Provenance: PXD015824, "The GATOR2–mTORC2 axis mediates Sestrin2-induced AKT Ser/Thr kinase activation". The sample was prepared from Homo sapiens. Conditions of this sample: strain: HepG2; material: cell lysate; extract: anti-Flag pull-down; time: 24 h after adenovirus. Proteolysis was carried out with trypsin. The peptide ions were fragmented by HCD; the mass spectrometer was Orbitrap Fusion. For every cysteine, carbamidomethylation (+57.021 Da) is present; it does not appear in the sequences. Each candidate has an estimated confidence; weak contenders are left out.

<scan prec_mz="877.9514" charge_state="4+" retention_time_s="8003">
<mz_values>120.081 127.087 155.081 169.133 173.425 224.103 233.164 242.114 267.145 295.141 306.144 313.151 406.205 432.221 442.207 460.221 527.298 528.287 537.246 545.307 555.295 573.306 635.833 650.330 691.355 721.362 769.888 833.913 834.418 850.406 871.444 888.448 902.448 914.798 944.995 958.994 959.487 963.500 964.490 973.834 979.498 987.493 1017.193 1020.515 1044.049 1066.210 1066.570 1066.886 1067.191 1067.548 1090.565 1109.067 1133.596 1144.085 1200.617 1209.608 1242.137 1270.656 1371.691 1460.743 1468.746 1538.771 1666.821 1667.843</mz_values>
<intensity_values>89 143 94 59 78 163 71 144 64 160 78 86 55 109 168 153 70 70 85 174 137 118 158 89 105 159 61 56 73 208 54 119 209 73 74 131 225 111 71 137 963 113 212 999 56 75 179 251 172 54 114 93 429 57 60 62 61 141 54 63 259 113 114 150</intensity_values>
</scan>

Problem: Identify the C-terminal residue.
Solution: Arginine, i.e. R.

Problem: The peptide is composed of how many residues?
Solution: Its length is 33 residues.

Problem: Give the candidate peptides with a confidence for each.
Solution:
#1 GPSAFIPVEEVLREGAESLEQHLGLEALMSSGR: 99%

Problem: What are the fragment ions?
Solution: 120.081 imm. F | 127.087 a2 | 155.081 b2 | 224.103 b3-18 | 242.114 b3 | 295.141 b4-18 | 306.144 internal SAF | 313.151 b4 | 406.205 y4 | 432.221 a5 | 442.207 b5-18 | 460.221 b5 | 537.246 y5 | 545.307 a6 | 555.295 b6-18 | 573.306 b6 | 635.833 y12(2+) | 650.330 y6 | 691.355 y13-17(2+) | 721.362 y7 | 850.406 y8 | 963.500 y9 | 964.490 y18(2+) | 979.498 y27(3+) | 1017.193 y28(3+) | 1020.515 y10 | 1066.210 y29(3+) | 1133.596 y11 | 1270.656 y12 | 1468.746 y27(2+) | 1667.843 b32(2+)

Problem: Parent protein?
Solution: Sestrin-2 (SESN2, P58004), residues 43 to 75.